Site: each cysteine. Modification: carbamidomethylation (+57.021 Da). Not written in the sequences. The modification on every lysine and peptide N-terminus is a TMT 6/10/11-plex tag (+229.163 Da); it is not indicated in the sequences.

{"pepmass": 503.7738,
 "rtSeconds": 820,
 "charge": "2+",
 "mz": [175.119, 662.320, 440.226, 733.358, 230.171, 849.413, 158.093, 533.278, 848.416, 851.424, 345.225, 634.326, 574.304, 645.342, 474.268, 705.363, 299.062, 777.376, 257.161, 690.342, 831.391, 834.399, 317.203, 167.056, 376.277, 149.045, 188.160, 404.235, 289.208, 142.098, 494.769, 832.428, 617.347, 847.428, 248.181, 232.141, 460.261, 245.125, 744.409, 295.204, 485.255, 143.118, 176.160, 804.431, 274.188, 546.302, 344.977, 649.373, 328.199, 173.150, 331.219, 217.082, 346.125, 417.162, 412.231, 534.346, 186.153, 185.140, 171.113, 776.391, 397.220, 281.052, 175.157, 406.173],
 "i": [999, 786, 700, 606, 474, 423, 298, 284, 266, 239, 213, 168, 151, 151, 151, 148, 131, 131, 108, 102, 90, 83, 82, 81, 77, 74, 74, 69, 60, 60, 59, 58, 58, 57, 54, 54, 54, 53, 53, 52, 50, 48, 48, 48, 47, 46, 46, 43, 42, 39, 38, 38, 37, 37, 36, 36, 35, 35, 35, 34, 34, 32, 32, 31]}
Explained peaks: [(175.119, "y1 +R"), (274.188, "y2 +V"), (345.225, "y3 +A"), (474.268, "y4 +E"), (690.342, "y6 +SE"), (317.203, "b1 +S"), (404.235, "b2 +S"), (533.278, "b3 +E"), (662.320, "b4 +E"), (733.358, "b5 +A"), (832.428, "b6 +V"), (158.093, "y1-17"), (257.161, "y2-17"), (328.199, "y3-17"), (289.208, "a1"), (634.326, "a4"), (705.363, "a5"), (804.431, "a6"), (494.769, "p-18^2"), (143.118, "internal AV-28"), (171.113, "internal AV"), (217.082, "internal SE"), (346.125, "internal SEE"), (417.162, "internal SEEA"), (230.171, "whole tag")]
Peptide candidates:
  SSEEAVR: 0.99
Chemical formula: C38[13C]4H72N11[15N]O16
Backbone bonds with an ion: 6 of 6
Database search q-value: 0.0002
Stretches of unproven order: none

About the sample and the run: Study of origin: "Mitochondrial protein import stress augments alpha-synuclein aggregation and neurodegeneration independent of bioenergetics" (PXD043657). The sample is from Mus musculus. The sample: material: spinal cord, Triton X-100 insoluble fraction; extract: 0.5% Triton X-100 insoluble fraction. Digestion of the proteins employed trypsin. Instrument | Orbitrap Fusion Lumos.